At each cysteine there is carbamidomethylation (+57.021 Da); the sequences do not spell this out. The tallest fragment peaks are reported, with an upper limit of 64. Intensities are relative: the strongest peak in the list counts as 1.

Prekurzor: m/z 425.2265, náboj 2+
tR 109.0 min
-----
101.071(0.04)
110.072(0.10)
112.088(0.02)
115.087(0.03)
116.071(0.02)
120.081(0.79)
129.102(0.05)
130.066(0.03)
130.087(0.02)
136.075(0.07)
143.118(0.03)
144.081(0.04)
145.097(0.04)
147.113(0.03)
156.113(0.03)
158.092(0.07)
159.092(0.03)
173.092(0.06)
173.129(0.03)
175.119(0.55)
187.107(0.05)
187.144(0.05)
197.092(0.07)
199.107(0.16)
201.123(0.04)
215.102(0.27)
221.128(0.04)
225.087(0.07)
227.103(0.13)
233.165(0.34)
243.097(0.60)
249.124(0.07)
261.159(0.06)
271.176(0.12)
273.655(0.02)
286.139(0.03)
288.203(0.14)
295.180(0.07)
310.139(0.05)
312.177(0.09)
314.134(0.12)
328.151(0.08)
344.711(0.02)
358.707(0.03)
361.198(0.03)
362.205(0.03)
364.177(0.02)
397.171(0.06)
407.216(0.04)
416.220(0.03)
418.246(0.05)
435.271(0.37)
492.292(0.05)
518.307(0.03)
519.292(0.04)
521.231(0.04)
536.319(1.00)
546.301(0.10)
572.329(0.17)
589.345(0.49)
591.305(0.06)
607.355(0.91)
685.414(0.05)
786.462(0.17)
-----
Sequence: (fo)-DVATFLR (prob. 85%)
Mods: formylation on the N-terminus | Calculated monoisotopic mass: 848.4392 Da | Error: -0.9 ppm | Share of listed intensity explained: 75% | Bonds covered: 5 of 6 | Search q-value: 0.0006 | Order taken from the database: D1-V2
Peaks accounted for: imm(R-17) (112.088) | imm(F) (120.081) | AT-28 internal (145.097) | y1-17 (158.092) | AT internal (173.092) | y1 (175.119) | a2 (215.102) | TF-28 internal (221.128) | b2-18 (225.087) | FL-28 internal (233.165) | b2 (243.097) | TF internal (249.124) | FL internal (261.159) | y2-17 (271.176) | a3 (286.139) | y2 (288.203) | b3 (314.134) | y6-18^2 (344.711) | TFL internal (362.205) | b4-18 (397.171) | parent-18^2 (416.220) | y3-17 (418.246) | y3 (435.271) | y4-18 (518.307) | y4-17 (519.292) | y4 (536.319) | y5-18 (589.345) | y5 (607.355)

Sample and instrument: The biological source of the sample is Mus musculus. The protein sample was treated with trypsin for digestion.